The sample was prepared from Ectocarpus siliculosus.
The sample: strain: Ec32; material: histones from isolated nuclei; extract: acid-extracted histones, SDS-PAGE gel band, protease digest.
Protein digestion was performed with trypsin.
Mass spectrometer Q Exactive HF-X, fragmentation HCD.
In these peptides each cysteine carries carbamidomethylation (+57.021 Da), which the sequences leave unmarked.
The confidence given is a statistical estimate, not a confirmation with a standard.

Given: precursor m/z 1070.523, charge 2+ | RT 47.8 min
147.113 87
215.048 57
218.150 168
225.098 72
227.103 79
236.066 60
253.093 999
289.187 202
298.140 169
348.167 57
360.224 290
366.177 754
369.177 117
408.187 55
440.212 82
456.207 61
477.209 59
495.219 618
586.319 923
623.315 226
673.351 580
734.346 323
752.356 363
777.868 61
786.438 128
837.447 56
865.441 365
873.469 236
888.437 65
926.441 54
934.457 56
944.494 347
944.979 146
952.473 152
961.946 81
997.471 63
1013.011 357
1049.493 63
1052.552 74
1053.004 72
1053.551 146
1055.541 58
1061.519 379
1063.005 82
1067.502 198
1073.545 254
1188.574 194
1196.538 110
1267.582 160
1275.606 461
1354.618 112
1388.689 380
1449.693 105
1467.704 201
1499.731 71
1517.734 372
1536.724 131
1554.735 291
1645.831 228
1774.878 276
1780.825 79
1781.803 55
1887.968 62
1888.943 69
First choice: DHIEKELSDEASLSPEAAAK - almost certain
Modifications: none | Calculated mass: 2139.0332 Da | Share of listed intensity explained: 90% | Bond coverage: 18 of 19 | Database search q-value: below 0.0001 | Protein: START domain-containing protein (Esi_0006_0149, D8LQJ8) | Observed mass: 2139.031 Da
Annotation: 147.113 is y1; 218.150 is y2; 289.187 is y3; 360.224 is y4; 586.319 is y6; 673.351 is y7; 786.438 is y8; 873.469 is y9; 1073.545 is y11; 1188.574 is y12; 1275.606 is y13; 1388.689 is y14; 1517.734 is y15; 1645.831 is y16; 1774.878 is y17; 1887.968 is y18; 1013.011 is y19++; 253.093 is b2; 366.177 is b3; 495.219 is b4; 623.315 is b5; 752.356 is b6; 865.441 is b7; 952.473 is b8; 1067.502 is b9; 1196.538 is b10; 1267.582 is b11; 1354.618 is b12; 1467.704 is b13; 734.346 is b13++; 1554.735 is b14; 777.868 is b14++; 1780.825 is b16; 926.441 is b17++; 961.946 is b18++; 997.471 is b19++; 1055.541 is y11-H2O; 1499.731 is y15-H2O; 348.167 is b3-H2O; 477.209 is b4-H2O; 934.457 is b8-H2O; 1049.493 is b9-H2O; 1449.693 is b13-H2O; 1536.724 is b14-H2O; 225.098 is a2; 837.447 is a7; 1061.519 is precursor-H2O++; 227.103 is internal PE; 298.140 is internal PEA; 369.177 is internal PEAA; 440.212 is internal PEAAA